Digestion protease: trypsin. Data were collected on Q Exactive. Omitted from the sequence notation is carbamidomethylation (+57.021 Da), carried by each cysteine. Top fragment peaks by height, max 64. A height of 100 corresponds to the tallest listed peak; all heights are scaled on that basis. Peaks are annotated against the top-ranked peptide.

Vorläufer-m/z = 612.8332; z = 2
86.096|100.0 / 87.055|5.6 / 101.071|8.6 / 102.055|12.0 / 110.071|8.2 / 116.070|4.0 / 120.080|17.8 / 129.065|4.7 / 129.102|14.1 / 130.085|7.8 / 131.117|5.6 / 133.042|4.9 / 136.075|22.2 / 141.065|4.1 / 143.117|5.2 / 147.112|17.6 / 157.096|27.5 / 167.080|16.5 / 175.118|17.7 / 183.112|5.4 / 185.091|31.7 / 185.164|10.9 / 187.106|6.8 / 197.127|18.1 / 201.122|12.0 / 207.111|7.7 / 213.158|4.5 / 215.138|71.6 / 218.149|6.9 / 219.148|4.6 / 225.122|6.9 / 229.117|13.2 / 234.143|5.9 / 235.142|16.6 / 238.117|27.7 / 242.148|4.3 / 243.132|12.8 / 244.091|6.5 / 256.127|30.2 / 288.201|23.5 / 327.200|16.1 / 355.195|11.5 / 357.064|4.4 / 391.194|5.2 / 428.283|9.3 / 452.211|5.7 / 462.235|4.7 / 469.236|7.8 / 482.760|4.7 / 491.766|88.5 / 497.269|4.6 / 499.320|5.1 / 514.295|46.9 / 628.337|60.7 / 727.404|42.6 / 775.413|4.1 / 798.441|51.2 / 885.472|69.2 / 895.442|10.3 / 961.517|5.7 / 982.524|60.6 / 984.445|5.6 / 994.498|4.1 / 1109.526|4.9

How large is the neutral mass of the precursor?
Using (m/z − 1.00728) × 2, the mass is 1223.652 Da.

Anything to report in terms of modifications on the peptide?
Nope.

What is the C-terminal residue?
Arginine [R].

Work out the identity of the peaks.
y1 175.118, y2 288.201, y4 514.295, y5 628.337, y6 727.404, y7 798.441, y8 885.472, y9 982.524, y9++ 491.766, b2 243.132, y4-NH3 497.269, y9-H2O++ 482.760, b2-H2O 225.122, a1 102.055, a2 215.138, internal-PS-CO 157.096, internal-PS-H2O 167.080, internal-PS 185.091, internal-PSA-H2O 238.117, internal-PSA 256.127, internal-PSAV 355.195, internal-PSAVN 469.236, immonium L/I 86.096, immonium N 87.055

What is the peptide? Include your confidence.
ELPSAVNPELR
Assignment confidence: firm
Next best: none